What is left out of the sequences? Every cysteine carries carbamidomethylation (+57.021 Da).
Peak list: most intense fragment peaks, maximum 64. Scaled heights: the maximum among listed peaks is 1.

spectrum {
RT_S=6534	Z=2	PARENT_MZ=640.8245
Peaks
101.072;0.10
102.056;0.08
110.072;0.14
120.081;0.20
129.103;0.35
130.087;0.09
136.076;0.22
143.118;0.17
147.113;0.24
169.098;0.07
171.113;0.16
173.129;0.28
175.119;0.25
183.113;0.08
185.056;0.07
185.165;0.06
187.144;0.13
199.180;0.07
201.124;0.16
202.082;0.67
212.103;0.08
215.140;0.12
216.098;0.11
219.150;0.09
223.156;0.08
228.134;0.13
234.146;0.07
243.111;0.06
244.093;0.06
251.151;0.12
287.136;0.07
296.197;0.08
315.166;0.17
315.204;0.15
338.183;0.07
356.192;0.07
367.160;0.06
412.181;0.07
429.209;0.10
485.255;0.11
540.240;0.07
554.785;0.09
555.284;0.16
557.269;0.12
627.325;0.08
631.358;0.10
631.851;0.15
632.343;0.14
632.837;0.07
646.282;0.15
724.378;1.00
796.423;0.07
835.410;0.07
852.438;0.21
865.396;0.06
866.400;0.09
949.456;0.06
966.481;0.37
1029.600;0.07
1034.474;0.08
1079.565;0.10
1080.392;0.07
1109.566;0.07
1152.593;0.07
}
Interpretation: SNLNQPAAFYR, secure, 99%
Calculated mass: 1279.6309 Da
Backbone bonds with an ion: 8 of 10
Order not shown by the fragments: S1-N2
Peak annotations:
ion	m/z
imm(Q)	101.072
imm(F)	120.081
imm(Y)	136.076
internal PA	169.098
y1	175.119
b2-17	185.056
b2	202.082
internal NL	228.134
internal NQ	243.111
b3	315.166
y2	338.183
internal LNQ	356.192
b4-17	412.181
b4	429.209
y3	485.255
b5-17	540.240
b5	557.269
y5	627.325
y6	724.378
y7-17	835.410
y7	852.438
y8-17	949.456
y8	966.481
y9	1079.565

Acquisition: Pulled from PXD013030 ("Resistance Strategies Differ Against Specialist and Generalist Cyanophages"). Experimental condition: organism: Synechococcus; treatment: cyanophage infection. Protease used: trypsin. Mass spectrometer: Q Exactive. Fragmentation method: HCD.